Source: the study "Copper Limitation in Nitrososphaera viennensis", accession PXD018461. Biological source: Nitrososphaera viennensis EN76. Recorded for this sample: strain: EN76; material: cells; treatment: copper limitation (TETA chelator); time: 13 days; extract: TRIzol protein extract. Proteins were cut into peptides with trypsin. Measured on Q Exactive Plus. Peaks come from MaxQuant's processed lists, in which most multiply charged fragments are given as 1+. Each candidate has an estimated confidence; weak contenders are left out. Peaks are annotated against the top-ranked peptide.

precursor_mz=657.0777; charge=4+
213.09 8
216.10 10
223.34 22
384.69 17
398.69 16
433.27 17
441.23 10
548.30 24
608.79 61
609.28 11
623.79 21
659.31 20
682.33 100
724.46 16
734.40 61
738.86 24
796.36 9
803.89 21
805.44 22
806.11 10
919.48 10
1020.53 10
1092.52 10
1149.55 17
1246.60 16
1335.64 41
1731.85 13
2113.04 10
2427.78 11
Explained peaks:
433.27: y4
548.30: y5 +D
734.40: y7 +SV
805.44: y8 +A
919.48: y9 +N
1020.53: y10 +T
659.31: b6
796.36: b7 +H
398.69: b7++
608.79: b11++
682.33: b12++ +F
738.86: b13++ +I
216.10: int(SQ)
ID: TREGSQHLSYGFIETNASVDKASK
Probability correct: 0.90
Competing matches: n/a
Modifications: none; Error: -0.5 ppm; Intensity explained: 60%; Protein: A-type ATP synthase subunit D (atpD, A0A060HTX6); Position in protein: 110-133; Organism: Nitrososphaera viennensis; Precursor neutral mass: 2624.282 Da